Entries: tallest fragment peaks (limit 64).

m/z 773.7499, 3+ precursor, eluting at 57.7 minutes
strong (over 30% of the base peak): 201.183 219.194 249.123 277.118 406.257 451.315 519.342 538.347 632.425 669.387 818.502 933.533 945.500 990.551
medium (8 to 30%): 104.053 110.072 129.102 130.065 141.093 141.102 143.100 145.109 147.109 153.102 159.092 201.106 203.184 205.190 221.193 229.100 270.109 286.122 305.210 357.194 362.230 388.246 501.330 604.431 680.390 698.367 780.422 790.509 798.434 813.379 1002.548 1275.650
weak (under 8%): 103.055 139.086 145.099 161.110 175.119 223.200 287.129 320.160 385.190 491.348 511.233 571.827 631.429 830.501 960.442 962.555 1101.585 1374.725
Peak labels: 451.32 (y1 +K[iTRAQ8plex]), 538.35 (y2 +S), 669.39 (y3 +M), 798.43 (y4 +E), 945.50 (y5 +F), 1101.59 (y7 +GV), 406.26 (b1 +[iTRAQ8plex]-T), 519.34 (b2 +I), 632.43 (b3 +L), 818.50 (b4 +W), 933.53 (b5 +N[Deamidated]), 990.55 (b6 +G), 1374.73 (b10), 780.42 (y4-H2O), 501.33 (b2-H2O), 491.35 (a2), 604.43 (a3), 790.51 (a4), 962.56 (a6), 201.11 (internal PM-CO), 229.10 (internal PM), 249.12 (internal FE-CO), 270.11 (internal N[Deamidated]GP), 277.12 (internal FE), 286.12 (internal GPM), 385.19 (internal PMGV), 104.05 (M immonium), 159.09 (W immonium), 305.21 (whole tag)
Best match: [iTRAQ8plex]-TILWN[Deamidated]GPMGVFEMSK[iTRAQ8plex], very strong
Molecular formula: C92[13C]14H167N23[15N]2O28S2
Calculated mass: 2318.2264 Da
Mass error: +0.6 ppm
Matched intensity: 67%
Bond coverage: 12 of 14
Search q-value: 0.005
Order taken from the database: P7-M8, G9-V10

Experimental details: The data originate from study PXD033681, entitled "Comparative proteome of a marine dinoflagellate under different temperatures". This sample is of Prorocentrum donghaiense origin. Sample conditions: material: cells; medium: K medium in filtered seawater (30 psu); itraq mix: 19, 22, 25 and 28 °C, two biological replicates each. Digestion of the proteins employed trypsin. Instrument and fragmentation method: Q Exactive, HCD.